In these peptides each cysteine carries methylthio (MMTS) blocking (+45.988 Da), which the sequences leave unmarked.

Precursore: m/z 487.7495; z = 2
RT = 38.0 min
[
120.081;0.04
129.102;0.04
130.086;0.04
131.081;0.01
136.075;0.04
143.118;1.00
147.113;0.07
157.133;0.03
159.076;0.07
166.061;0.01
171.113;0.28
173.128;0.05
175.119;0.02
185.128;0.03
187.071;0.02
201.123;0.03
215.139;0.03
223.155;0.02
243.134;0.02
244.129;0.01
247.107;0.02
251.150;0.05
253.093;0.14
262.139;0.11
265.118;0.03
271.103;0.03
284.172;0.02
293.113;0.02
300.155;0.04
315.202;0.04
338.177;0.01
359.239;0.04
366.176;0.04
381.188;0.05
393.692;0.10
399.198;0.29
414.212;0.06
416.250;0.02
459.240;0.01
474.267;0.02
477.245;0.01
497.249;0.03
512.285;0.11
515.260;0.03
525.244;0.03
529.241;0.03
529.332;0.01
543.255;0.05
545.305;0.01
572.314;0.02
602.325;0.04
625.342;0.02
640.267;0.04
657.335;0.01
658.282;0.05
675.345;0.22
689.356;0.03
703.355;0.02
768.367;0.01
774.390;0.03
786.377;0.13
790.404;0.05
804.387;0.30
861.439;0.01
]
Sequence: GLEYLHDK
P(correct): 0.99
Next best: none found
Molecular formula: C44H67N11O14
Calculated monoisotopic mass: 973.4869 Da
Explained intensity: 78%
Backbone bonds with an ion: 7 of 7
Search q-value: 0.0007
Order not shown by the fragments: none
Assignments: {"129.102": "y1-18", "130.086": "y1-17", "136.075": "imm Y", "143.118": "a2", "147.113": "y1", "171.113": "b2", "215.139": "internal LE-28", "223.155": "internal LH-28", "243.134": "internal LE", "244.129": "y2-18", "251.150": "internal LH", "253.093": "internal HD", "262.139": "y2", "265.118": "internal EY-28", "293.113": "internal EY", "300.155": "b3", "338.177": "y5^2+", "366.176": "internal LHD", "381.188": "y3-18", "393.692": "y6-18^2+", "399.198": "y3", "414.212": "internal YLH", "459.240": "y7^2+", "512.285": "y4", "529.241": "internal YLHD", "543.255": "internal EYLH", "657.335": "y5-18", "675.345": "y5", "786.377": "y6-18", "804.387": "y6"}

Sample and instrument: Source species: Marchantia polymorpha. The enzyme used for digestion was trypsin. For these measurements the instrument was Orbitrap Exploris 480 and fragmentation was done by HCD.